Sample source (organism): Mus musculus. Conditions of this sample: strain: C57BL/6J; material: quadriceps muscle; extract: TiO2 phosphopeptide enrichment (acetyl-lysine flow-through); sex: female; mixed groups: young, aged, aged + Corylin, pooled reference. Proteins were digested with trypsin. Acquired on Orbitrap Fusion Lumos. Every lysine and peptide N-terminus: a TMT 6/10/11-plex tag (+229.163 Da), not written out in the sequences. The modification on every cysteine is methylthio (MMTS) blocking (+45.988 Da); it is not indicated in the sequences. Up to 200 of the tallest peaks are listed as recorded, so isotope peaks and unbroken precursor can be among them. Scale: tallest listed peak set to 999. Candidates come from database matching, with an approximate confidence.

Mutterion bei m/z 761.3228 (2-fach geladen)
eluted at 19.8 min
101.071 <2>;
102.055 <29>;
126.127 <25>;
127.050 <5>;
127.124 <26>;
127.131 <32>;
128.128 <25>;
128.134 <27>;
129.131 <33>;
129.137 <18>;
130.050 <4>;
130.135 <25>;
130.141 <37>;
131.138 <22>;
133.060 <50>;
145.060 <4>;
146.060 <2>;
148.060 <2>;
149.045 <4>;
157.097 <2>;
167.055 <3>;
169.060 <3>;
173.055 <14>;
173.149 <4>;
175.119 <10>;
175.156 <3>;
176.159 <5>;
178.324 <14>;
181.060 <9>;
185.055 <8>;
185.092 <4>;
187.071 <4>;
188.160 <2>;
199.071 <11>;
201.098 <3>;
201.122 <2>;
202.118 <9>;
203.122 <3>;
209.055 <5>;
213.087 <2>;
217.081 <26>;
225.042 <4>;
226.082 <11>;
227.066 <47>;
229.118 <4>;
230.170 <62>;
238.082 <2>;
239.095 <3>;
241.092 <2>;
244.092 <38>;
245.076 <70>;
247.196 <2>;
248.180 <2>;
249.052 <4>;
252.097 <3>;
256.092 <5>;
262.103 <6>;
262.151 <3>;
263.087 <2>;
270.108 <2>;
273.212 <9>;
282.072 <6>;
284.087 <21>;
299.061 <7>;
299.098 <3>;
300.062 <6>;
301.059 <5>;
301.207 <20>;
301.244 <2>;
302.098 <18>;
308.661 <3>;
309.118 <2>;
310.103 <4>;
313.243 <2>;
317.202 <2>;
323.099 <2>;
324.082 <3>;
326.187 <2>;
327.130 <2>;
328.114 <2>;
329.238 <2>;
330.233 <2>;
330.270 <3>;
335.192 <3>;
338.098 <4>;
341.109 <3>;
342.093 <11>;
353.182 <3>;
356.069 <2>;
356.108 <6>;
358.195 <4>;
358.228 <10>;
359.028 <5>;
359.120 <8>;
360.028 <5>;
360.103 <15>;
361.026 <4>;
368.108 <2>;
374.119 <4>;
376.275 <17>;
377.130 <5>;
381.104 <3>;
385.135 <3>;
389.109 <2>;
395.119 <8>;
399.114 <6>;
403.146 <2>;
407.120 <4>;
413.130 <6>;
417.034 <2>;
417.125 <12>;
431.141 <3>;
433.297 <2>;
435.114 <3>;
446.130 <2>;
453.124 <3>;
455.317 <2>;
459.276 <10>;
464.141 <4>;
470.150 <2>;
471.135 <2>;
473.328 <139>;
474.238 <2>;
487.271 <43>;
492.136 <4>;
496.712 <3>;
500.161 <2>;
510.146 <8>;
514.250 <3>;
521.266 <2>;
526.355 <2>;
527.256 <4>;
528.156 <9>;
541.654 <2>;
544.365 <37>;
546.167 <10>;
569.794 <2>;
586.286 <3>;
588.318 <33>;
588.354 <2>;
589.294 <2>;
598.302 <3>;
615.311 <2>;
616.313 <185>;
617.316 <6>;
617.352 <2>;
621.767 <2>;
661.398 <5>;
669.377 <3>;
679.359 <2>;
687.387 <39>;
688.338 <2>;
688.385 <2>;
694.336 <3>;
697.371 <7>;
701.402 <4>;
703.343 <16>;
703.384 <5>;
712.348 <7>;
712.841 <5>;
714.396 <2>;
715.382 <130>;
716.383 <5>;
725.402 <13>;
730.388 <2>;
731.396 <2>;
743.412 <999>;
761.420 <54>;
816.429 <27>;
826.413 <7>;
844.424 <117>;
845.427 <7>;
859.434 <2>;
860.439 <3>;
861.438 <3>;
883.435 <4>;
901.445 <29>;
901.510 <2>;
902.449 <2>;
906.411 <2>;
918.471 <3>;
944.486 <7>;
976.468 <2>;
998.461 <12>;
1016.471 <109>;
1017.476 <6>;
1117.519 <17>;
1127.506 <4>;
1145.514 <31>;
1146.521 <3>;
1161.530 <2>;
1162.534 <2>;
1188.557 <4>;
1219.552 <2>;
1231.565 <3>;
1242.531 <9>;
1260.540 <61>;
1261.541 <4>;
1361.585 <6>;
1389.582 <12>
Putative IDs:
  AGEEVEGDEDEN (0.99)
Modified residues: only the fixed ones; Molecular formula: C57[13C]4H93N14[15N]O30; Calculated monoisotopic mass: 1520.6317 Da; Intensity explained: 46%; Backbone bonds with an ion: 11 of 11; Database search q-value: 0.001; Protein: Ryanodine receptor 1 (Ryr1, E9PZQ0); Taxon: Mus musculus; Neutral mass: 1520.631 Da; Order not fixed by the main ion series: none
Explained peaks:
b4 616.313
b5 715.382
b6 844.424
b8 1016.471
y2-NH3 245.076
whole tag 230.170
b10 1260.540
y1 133.060
b3 487.271
a5 687.387
y2-H2O 244.092
reporter ion 130.141
reporter ion 129.131
a4 588.318
reporter ion 127.131
b9 1145.514
immonium E 102.055
b7 901.445
a6 816.429
reporter ion 128.134
reporter ion 127.124
reporter ion 130.135
reporter ion 126.127
reporter ion 128.128
reporter ion 131.138
int(EGD-H2O) 284.087
b1 301.207
int(EGD) 302.098
reporter ion 129.137
a9 1117.519
y3-NH3 360.103
b8-H2O 998.461
b11 1389.582
int(GDED) 417.125
a3 459.276
b2 358.228
b10-H2O 1242.531
a1 273.212
y3-H2O 359.120
b5-H2O 697.371
b6-H2O 826.413
b6 M+1 845.427
a11 1361.585
int(EDE-H2O) 356.108
b4 M+1 617.316
y2 262.103
b8 M+1 1017.476
y3 377.130
b5 M+1 716.383
b7-H2O 883.435
b10 M+1 1261.541
int(EDE) 374.119
b9-H2O 1127.506
int(EGDE) 431.141
b4-H2O 598.302
b9 M+1 1146.521
a5 M+1 688.385
b7 M+1 902.449
a2 330.233